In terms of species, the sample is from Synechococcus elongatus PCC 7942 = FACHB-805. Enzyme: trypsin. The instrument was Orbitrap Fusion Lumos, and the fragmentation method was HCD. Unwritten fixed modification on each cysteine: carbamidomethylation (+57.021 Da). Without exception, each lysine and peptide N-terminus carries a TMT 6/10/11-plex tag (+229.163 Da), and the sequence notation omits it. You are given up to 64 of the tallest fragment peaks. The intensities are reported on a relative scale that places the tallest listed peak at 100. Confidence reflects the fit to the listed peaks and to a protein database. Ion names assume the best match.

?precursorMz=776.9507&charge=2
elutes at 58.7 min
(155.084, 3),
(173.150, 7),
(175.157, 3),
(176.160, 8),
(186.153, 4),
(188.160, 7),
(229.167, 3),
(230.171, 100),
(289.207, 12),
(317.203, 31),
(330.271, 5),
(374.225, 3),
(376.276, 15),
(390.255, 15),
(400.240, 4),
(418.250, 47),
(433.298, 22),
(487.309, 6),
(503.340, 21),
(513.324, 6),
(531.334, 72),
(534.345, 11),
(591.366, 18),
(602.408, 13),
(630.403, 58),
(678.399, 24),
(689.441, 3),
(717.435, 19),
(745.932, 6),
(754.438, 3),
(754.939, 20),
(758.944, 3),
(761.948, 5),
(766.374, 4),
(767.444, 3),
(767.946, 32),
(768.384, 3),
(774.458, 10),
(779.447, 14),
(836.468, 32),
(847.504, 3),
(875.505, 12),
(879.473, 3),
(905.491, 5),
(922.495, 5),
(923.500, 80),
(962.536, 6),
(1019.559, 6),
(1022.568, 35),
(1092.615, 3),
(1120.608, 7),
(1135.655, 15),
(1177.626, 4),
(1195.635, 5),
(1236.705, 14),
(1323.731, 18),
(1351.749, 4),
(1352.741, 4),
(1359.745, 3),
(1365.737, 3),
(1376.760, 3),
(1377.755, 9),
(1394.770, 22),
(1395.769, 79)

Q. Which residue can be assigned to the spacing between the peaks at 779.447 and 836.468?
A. Gap 57.021: glycine (G), residue mass 57.021.

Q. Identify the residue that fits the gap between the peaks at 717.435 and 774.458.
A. Measured gap 57.023 versus residue mass 57.021: a match to glycine (G).

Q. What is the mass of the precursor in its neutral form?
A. Evaluating 2 × (m/z − 1.00728) gives 1551.887 Da.

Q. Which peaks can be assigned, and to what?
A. cleaved tag (230.171); y8 (923.500); b3 (531.334); b4 (630.403); b2 (418.250); y9 (1022.568); y7 (836.468); precursor-H2O++ (767.946); b1 (317.203); y5 (678.399); y2 (433.298); a3 (503.340); b5 (717.435); y4 (591.366); y10 (1135.655); y1 (376.276); a2 (390.255); y11 (1236.705); y6 (779.447); a4 (602.408); a1 (289.207); b7 (875.505); y3 (534.345); b6 (774.458); b10 (1120.608); b8 (962.536); b3-H2O (513.324); b9 (1019.559); y8-H2O (905.491); b2-H2O (400.240); b11 (1177.626); a10 (1092.615); a5 (689.441); a7 (847.504)

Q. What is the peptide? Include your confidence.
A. STLVSGTSGTGK (confidence 0.99)

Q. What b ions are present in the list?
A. b1, b2, b3, b4, b5, b6, b7, b8, b9, b10 and b11.

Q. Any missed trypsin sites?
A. No missed sites.

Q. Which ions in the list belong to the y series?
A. y1, y2, y3, y4, y5, y6, y7, y8, y9, y10 and y11.

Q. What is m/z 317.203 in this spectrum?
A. m/z 317.203 represents b1, namely the first residue (S), charge 1+.